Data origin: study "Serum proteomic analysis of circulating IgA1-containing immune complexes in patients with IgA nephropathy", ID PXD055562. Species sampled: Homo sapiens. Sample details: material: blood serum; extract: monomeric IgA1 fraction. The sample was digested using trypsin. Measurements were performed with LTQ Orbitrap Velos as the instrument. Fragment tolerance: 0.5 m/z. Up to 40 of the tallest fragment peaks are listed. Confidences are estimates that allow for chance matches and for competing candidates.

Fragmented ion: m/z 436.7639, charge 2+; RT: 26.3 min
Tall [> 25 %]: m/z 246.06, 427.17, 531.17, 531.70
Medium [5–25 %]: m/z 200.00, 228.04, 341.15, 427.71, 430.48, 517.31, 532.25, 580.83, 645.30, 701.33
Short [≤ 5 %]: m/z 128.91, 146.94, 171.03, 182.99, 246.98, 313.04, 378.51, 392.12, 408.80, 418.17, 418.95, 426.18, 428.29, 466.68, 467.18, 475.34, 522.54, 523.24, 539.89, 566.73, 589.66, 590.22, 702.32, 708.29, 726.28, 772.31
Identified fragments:
ion	m/z
y(1)+	146.94
y(4)+	532.25
y(5)+	645.30
b(2)+	228.04
b(3)+	341.15
b(6)-H2O+	708.29
a(2)+	200.00
p-H2O++	427.71
Peptide call: INLQKEK - 0.80